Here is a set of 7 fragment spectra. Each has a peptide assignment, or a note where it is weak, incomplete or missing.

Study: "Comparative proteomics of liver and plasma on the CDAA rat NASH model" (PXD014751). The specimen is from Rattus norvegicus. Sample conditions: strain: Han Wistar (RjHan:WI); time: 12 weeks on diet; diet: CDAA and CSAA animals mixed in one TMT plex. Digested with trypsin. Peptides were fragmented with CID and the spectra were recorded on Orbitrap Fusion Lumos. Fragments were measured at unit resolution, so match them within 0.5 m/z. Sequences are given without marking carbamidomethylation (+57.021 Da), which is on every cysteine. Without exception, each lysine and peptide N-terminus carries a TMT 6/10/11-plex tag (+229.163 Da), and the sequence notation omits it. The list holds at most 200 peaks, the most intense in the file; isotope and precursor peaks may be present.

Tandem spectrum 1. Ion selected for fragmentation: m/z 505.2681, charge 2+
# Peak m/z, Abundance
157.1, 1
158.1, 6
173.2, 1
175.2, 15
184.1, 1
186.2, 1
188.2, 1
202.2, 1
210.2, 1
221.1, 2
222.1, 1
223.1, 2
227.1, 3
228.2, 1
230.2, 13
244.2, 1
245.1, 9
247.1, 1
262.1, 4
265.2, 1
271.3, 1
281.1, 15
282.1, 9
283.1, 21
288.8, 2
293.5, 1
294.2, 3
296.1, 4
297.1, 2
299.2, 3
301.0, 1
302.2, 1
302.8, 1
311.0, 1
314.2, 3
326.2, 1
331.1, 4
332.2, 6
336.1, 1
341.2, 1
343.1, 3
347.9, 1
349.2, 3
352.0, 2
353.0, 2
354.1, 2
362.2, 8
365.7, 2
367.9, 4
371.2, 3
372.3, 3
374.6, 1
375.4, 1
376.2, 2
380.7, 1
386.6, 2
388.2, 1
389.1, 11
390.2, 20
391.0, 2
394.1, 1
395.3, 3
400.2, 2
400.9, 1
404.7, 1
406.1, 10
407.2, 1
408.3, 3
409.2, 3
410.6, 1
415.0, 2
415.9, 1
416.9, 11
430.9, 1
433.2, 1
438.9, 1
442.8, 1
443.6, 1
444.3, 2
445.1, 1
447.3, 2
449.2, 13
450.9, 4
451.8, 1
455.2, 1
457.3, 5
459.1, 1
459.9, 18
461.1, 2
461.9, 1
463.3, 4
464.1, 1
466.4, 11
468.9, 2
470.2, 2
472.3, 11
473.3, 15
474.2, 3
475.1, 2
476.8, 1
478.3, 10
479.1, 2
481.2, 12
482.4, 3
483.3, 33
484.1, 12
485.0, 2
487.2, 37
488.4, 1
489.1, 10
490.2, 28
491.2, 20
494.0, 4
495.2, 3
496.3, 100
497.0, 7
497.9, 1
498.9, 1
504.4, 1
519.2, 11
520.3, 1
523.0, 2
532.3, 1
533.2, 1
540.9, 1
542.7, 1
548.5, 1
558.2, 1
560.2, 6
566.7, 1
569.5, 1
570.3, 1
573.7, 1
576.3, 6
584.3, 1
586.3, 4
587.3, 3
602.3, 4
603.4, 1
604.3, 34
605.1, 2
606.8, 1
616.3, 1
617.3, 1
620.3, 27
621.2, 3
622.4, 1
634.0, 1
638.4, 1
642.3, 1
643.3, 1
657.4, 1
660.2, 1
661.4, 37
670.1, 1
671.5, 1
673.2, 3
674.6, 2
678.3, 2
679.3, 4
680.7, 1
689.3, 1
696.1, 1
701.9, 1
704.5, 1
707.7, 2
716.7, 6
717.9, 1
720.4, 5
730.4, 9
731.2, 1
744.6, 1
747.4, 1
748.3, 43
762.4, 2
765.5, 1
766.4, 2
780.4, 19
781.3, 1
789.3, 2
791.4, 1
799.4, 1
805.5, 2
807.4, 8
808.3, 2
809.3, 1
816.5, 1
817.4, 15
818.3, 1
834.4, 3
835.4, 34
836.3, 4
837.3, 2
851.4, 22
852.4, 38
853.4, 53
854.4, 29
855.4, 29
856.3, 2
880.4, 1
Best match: no confident match

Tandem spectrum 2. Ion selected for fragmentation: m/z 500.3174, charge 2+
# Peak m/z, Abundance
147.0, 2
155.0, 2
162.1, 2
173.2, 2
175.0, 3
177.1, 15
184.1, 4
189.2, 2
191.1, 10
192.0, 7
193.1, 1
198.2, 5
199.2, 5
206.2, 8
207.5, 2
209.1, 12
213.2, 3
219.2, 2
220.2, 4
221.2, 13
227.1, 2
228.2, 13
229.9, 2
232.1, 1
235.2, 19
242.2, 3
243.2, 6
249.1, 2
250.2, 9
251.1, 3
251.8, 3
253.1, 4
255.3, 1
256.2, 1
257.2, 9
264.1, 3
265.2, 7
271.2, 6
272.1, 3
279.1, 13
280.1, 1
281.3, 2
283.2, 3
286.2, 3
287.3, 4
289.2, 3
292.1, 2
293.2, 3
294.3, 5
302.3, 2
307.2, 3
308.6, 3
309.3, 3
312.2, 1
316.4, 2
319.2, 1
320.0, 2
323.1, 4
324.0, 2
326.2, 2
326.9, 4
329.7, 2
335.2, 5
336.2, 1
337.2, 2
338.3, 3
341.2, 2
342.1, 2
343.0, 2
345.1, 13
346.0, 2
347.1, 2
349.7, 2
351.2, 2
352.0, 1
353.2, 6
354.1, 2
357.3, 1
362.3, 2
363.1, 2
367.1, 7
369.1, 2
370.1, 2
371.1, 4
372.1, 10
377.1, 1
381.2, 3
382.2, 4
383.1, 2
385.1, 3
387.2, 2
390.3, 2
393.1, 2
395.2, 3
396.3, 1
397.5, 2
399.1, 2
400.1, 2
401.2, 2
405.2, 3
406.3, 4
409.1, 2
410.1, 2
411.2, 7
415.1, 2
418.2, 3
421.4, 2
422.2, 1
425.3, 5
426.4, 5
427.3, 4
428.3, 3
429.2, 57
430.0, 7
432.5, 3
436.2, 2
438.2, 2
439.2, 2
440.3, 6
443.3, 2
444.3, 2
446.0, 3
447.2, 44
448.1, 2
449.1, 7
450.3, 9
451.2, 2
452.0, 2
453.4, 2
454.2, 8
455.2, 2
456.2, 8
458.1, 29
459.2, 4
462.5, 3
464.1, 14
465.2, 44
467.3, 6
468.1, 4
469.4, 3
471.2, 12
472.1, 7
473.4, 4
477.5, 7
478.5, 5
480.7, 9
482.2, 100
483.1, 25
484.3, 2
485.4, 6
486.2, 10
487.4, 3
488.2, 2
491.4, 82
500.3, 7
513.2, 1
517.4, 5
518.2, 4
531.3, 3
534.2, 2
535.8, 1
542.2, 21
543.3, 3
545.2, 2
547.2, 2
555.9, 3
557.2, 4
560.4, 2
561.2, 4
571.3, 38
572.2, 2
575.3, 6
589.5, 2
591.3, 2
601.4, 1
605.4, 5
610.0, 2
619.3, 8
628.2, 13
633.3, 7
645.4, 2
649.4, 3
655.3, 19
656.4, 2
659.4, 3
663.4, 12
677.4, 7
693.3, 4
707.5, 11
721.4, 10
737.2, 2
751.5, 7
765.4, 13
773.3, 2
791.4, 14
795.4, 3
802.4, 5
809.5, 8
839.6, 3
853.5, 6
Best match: unassigned

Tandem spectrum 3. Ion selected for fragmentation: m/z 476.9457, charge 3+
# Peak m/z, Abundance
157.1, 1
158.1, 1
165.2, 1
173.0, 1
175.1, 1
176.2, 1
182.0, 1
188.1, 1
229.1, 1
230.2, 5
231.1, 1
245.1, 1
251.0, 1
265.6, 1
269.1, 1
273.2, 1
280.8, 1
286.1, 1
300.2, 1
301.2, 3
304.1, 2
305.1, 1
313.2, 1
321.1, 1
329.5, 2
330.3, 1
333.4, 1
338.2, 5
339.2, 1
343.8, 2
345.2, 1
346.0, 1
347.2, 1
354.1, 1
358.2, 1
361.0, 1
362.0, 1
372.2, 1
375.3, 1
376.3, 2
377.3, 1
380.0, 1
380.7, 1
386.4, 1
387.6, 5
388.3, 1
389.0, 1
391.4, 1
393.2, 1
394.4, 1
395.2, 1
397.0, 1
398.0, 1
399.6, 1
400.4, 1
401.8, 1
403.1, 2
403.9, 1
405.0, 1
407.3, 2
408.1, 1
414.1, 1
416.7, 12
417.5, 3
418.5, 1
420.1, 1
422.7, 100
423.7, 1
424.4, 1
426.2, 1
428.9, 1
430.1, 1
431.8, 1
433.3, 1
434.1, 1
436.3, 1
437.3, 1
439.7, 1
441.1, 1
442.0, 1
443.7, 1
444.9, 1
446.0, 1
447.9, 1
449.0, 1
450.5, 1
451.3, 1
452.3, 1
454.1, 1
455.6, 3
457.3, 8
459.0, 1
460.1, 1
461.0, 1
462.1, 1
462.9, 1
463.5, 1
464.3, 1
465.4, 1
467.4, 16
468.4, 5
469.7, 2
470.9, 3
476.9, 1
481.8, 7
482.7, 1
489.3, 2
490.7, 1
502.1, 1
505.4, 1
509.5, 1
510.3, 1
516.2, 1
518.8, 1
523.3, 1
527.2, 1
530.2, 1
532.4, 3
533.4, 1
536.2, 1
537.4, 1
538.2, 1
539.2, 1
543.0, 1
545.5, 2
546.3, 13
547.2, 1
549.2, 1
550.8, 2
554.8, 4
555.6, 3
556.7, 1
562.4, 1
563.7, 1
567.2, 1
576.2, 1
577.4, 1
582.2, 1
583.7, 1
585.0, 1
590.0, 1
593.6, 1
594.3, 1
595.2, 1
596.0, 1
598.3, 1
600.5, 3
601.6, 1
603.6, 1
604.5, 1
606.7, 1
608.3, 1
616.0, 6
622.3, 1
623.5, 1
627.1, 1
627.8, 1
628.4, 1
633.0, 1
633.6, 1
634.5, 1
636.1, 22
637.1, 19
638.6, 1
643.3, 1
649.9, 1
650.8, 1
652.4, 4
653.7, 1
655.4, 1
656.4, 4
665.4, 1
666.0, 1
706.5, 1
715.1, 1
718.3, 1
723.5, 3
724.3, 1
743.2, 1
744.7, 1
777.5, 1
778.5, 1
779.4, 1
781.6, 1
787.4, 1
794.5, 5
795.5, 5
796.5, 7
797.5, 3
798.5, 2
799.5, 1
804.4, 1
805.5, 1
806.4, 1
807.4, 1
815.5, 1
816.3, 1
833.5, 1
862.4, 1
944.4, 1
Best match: no confident match

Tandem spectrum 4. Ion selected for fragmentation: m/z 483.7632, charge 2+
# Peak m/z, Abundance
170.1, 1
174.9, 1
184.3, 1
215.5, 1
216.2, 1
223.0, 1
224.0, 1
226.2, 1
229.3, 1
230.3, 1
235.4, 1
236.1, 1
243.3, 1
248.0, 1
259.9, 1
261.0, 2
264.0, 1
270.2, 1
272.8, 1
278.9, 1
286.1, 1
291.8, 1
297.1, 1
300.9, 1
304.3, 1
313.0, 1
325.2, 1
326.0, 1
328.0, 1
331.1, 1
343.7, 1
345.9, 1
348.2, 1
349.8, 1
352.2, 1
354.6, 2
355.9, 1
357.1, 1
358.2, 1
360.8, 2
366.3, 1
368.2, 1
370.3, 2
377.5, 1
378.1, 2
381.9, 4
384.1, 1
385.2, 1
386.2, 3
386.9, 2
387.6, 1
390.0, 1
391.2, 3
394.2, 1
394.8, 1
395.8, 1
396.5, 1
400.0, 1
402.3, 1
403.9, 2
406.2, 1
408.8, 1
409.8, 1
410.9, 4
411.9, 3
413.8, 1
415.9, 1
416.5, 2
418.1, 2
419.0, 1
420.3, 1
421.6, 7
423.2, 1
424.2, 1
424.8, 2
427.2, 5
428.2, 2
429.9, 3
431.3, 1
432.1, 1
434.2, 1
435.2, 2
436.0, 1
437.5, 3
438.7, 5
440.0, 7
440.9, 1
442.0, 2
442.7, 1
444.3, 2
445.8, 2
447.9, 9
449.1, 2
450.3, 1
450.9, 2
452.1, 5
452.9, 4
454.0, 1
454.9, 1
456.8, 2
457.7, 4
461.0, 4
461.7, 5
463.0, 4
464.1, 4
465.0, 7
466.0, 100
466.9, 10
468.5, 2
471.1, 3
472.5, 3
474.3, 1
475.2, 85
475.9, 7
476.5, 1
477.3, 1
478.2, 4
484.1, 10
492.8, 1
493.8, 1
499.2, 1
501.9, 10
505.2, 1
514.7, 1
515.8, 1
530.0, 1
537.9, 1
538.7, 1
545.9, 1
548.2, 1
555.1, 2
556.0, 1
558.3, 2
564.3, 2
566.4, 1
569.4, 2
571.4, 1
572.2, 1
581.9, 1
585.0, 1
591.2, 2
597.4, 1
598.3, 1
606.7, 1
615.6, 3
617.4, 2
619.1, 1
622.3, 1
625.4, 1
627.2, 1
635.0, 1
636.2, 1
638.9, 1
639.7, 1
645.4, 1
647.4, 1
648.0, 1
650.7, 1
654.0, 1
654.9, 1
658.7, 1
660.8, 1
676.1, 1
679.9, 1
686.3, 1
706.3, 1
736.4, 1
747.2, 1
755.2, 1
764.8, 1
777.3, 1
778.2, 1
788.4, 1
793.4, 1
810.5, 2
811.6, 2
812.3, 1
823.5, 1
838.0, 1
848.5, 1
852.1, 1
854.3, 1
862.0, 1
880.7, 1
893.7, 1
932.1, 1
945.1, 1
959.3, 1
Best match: none found

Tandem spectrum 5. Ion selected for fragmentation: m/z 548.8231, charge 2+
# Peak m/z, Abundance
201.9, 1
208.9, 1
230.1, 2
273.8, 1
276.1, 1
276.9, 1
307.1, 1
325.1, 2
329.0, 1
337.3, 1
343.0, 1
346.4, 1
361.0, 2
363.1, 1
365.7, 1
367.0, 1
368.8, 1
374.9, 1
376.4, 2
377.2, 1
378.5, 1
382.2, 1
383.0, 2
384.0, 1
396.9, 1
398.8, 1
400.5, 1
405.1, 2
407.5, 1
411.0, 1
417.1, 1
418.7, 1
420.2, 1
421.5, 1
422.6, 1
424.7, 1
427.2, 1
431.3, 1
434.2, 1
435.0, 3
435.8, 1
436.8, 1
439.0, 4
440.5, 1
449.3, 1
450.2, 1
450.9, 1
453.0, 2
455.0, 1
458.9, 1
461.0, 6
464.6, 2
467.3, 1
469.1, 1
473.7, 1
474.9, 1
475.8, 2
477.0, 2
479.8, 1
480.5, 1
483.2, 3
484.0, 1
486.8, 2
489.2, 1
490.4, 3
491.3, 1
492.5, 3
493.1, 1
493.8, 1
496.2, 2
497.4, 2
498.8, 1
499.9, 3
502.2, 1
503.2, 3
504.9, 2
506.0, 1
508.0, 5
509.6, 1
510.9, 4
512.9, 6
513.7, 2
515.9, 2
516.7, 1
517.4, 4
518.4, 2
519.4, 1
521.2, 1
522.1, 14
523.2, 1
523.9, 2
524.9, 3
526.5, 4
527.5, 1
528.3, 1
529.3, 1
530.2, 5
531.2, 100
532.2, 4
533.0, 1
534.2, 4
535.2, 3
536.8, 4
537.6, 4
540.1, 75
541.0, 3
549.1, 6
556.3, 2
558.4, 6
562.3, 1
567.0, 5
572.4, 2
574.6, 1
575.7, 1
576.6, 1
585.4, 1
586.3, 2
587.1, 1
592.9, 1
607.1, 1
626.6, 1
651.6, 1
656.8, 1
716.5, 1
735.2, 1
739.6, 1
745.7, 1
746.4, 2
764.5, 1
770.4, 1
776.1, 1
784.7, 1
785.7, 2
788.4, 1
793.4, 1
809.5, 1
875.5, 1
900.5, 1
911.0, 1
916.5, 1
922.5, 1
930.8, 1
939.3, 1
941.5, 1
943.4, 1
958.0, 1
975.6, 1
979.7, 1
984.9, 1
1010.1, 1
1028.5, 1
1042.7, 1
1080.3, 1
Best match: not identified

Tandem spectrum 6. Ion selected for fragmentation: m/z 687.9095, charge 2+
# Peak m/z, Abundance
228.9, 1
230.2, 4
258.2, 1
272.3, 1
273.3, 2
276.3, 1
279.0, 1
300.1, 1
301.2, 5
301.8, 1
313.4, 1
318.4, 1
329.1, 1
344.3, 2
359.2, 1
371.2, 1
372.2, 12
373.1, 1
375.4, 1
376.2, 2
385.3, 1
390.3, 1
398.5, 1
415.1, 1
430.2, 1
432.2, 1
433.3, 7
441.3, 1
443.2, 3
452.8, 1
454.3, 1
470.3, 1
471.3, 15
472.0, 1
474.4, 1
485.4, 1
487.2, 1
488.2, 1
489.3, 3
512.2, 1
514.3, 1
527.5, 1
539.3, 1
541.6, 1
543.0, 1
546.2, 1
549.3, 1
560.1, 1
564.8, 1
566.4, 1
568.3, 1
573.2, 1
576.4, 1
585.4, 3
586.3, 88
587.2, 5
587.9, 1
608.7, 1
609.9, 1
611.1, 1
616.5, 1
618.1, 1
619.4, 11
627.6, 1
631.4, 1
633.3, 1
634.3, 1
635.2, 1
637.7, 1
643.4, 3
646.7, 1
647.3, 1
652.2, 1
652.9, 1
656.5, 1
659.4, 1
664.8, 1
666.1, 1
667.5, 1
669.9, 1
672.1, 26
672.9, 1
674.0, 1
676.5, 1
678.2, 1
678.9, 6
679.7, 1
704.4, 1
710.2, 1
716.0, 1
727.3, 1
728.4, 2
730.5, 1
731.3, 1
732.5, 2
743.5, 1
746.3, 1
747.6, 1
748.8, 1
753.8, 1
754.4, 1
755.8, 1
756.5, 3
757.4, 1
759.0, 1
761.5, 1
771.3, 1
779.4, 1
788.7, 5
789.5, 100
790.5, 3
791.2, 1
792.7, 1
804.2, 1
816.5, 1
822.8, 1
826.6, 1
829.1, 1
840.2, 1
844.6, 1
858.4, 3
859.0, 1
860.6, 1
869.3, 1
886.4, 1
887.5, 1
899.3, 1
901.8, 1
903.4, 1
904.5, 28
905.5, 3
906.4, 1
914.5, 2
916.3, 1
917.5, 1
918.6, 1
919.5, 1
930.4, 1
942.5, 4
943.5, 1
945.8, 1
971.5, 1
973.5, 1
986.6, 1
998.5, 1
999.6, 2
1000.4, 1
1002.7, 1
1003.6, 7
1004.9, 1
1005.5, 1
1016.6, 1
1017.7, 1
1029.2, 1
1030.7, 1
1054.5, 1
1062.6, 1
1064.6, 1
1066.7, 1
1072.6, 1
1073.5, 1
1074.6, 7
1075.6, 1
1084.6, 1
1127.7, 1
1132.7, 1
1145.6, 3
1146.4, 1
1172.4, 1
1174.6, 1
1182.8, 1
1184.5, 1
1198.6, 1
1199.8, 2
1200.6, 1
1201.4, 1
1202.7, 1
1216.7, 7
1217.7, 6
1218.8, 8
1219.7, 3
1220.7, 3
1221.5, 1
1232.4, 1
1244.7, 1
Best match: no peptide assigned

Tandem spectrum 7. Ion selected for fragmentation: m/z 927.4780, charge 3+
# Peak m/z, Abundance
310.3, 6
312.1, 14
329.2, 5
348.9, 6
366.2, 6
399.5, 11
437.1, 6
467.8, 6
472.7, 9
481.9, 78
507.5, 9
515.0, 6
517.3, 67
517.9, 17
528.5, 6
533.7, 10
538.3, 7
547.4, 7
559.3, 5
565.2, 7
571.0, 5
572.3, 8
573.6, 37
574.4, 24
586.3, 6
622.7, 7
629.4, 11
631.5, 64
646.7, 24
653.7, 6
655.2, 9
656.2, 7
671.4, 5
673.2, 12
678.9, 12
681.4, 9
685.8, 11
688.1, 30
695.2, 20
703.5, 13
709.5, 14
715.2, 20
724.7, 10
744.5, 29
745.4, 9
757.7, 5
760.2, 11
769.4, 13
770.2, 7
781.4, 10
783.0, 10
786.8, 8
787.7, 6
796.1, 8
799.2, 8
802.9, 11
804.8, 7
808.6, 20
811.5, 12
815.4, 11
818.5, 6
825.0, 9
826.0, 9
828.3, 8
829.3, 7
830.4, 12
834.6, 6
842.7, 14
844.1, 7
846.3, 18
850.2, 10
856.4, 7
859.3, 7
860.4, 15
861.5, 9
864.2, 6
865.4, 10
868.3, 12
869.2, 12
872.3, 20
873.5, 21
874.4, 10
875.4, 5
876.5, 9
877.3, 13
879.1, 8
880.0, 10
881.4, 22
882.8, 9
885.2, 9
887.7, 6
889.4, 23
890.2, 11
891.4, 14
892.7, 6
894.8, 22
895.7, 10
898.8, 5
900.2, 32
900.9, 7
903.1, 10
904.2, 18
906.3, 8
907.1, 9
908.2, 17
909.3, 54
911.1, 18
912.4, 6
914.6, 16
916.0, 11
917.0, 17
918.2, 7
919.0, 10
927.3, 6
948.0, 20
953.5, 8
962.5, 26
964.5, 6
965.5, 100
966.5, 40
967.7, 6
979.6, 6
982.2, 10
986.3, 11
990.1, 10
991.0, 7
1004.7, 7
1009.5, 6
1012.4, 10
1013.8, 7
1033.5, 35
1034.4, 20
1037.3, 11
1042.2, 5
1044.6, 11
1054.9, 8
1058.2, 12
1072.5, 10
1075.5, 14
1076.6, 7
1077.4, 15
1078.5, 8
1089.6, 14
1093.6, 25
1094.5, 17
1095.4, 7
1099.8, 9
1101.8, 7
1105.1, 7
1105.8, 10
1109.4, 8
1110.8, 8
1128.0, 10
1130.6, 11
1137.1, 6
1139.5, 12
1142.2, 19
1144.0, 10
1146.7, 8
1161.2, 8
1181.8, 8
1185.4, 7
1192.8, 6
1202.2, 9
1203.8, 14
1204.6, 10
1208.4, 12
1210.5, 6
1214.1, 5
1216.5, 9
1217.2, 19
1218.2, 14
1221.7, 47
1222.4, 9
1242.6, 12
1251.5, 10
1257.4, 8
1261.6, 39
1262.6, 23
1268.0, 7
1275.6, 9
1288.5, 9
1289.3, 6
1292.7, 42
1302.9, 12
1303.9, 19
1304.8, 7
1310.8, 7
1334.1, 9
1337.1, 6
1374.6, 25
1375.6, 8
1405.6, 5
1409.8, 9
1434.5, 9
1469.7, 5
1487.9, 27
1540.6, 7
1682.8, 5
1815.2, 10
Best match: none found